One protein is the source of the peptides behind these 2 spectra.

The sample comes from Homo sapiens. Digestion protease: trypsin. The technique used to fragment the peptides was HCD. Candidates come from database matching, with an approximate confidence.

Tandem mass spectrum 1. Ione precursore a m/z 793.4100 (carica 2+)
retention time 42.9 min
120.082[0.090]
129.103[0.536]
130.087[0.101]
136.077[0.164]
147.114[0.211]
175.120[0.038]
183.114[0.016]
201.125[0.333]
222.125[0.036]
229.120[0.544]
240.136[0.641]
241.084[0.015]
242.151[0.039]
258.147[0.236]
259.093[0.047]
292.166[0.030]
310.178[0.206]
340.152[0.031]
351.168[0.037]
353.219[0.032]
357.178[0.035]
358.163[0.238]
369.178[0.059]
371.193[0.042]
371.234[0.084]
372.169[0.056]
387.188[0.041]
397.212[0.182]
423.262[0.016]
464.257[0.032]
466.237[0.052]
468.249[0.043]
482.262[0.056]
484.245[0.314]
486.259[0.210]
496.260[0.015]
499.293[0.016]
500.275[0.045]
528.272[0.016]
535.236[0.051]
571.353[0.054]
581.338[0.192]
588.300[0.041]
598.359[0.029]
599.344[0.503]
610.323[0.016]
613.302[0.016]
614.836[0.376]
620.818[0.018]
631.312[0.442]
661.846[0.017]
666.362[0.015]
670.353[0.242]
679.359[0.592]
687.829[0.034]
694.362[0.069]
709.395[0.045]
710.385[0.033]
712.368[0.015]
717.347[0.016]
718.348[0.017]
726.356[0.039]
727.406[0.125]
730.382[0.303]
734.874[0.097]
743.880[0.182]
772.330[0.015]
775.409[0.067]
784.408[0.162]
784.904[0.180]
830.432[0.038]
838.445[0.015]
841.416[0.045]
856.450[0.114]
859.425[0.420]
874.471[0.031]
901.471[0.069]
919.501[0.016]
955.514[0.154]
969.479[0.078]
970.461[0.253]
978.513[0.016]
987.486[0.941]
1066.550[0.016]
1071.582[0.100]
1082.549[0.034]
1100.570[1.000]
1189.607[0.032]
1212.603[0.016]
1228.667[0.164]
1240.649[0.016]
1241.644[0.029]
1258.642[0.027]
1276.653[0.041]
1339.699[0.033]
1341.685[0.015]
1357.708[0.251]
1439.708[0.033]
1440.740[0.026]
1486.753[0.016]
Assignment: VEEKIQEVFSSYK (0.99)
Peaks accounted for: {"1100.570": "y9", "987.486": "y8", "240.136": "internal EK-H2O", "679.359": "y11 2+", "229.120": "b2", "129.103": "y1-H2O", "599.344": "b5", "631.312": "y5", "859.425": "y7", "614.836": "y10 2+", "201.125": "a2", "484.245": "y4", "730.382": "y6", "970.461": "y8-NH3", "1357.708": "y11", "670.353": "y11-H2O 2+", "358.163": "b3", "258.147": "internal EK", "147.114": "y1", "486.259": "b4", "310.178": "y2", "581.338": "b5-H2O", "397.212": "y3", "743.880": "y12 2+", "784.904": "prec-NH3 2+", "136.077": "imm. Y", "1228.667": "y10", "784.408": "prec-H2O 2+", "955.514": "b8", "727.406": "b6", "856.450": "b7", "130.087": "y1-NH3", "734.874": "y12-H2O 2+", "120.082": "imm. F", "371.234": "internal EKI", "969.479": "y8-H2O", "369.178": "internal EEK-H2O", "571.353": "a5", "466.237": "y4-H2O", "259.093": "internal EE", "500.275": "internal EEKI", "709.395": "b6-H2O", "841.416": "y7-H2O", "468.249": "b4-H2O", "371.193": "internal IQE", "1276.653": "b11", "387.188": "internal EEK", "242.151": "internal IQ", "357.178": "y6-NH3 2+", "1339.699": "y11-H2O", "1439.708": "b12", "353.219": "internal EKI-H2O", "340.152": "b3-H2O", "292.166": "y2-H2O", "1258.642": "b11-H2O", "499.293": "internal EKIQ", "1486.753": "y12", "613.302": "y5-H2O", "241.084": "internal EE-H2O", "712.368": "y6-H2O"}

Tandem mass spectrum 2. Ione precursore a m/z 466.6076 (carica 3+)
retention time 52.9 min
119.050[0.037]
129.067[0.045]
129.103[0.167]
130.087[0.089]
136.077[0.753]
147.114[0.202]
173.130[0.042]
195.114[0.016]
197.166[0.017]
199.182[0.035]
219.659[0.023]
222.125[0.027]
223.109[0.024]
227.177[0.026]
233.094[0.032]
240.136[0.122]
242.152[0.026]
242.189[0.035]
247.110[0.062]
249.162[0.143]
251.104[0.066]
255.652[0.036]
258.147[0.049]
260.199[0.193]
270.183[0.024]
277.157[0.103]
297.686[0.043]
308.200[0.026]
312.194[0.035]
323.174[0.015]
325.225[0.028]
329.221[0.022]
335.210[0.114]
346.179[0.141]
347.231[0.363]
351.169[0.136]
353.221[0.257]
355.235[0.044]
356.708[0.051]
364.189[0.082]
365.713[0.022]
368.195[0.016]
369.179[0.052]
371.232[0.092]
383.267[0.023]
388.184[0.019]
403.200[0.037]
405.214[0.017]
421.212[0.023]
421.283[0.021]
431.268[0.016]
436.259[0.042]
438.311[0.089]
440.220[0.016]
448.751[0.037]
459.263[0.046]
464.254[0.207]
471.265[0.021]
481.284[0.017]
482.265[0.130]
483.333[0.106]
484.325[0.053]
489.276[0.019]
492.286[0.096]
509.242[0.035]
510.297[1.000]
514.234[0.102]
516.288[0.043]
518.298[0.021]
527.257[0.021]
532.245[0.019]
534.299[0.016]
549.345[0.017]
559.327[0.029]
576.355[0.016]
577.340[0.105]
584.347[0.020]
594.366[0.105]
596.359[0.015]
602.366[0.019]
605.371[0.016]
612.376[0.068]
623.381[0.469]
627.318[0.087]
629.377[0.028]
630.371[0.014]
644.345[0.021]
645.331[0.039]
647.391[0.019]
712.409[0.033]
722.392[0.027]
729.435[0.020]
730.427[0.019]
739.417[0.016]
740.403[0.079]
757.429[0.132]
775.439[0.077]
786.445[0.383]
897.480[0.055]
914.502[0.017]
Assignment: EKLLQYLYSLK (0.99)
Peaks accounted for: {"510.297": "y4", "136.077": "imm. Y", "623.381": "y5", "786.445": "y6", "347.231": "y3", "353.221": "b3-H2O", "147.114": "y1", "260.199": "y2", "129.103": "y1-H2O", "249.162": "internal YL-CO", "346.179": "internal LYS-H2O", "757.429": "b6-H2O", "240.136": "b2-H2O", "483.333": "internal KLLQ", "594.366": "b5-H2O", "277.157": "internal YL", "492.286": "y4-H2O", "371.232": "b3", "130.087": "y1-NH3", "364.189": "internal LYS", "775.439": "b6", "612.376": "b5", "251.104": "internal YS", "897.480": "y7-NH3", "258.147": "b2", "355.235": "internal LLQ", "297.686": "b5-H2O 2+", "448.751": "y7-H2O 2+", "255.652": "y4 2+", "312.194": "y5 2+", "242.189": "y2-H2O", "199.182": "internal LL-CO", "233.094": "internal YS-H2O", "227.177": "internal LL", "242.152": "internal LQ", "223.109": "internal YS-CO", "329.221": "y3-H2O", "527.257": "internal YLYS", "518.298": "internal LLQY", "405.214": "internal LQY", "914.502": "y7", "440.220": "internal YLY", "605.371": "y5-H2O"}

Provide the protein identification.
Protein farnesyltransferase subunit beta (FNTB, P49356).

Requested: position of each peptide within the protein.
VEEKIQEVFSSYK (51-63), EKLLQYLYSLK (175-185).

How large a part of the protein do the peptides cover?
Residues covered: 24; residues in the protein: 437; coverage: 5%.